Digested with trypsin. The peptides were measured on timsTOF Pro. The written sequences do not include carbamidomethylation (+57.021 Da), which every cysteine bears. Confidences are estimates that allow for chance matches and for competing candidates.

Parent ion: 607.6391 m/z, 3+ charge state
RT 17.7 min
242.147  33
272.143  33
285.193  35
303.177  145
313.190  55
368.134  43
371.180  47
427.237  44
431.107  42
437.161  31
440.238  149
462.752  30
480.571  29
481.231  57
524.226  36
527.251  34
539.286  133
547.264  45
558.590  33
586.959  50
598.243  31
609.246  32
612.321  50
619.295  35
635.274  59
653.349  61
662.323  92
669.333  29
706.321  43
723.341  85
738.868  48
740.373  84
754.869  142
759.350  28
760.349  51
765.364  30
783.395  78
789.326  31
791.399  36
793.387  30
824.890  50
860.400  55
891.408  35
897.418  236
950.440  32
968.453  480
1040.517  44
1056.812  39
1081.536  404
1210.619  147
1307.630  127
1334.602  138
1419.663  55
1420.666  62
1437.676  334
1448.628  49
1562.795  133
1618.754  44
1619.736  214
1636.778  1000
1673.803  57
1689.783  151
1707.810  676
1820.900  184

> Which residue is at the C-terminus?
R, that is, arginine.

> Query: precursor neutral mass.
Take the m/z, subtract 1.00728, multiply what remains by 3, and you get 1819.895 Da.

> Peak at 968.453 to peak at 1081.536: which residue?
Gap of 113.083 observed, consistent with residue mass 113.084 for leucine or isoleucine (L/I).

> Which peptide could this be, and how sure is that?
IAGAANNQLADENVHGAR - 99%

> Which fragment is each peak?
242.147: b3; 285.193: a4; 303.177: y3; 313.190: b4; 440.238: y4; 481.231: b6-NH3; 612.321: b7; 653.349: y6; 662.323: y12++; 723.341: b8-NH3; 740.373: b8; 754.869: y14++; 765.364: y7-NH3; 897.418: y8; 950.440: y9-H2O; 968.453: y9; 1081.536: y10; 1419.663: y13-H2O; 1420.666: y13-NH3; 1437.676: y13; 1618.754: y16-H2O; 1619.736: y16-NH3; 1636.778: y16; 1689.783: y17-H2O; 1707.810: y17; 1820.900: prec

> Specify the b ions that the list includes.
b3, b4, b7 and b8.

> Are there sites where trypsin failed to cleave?
No missed cleavages.

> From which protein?
Leucine dehydrogenase (SAMN05444388_10660, A0A1M5PV76), residues 295 to 312; the same sequence is also encoded elsewhere (other genes: 1).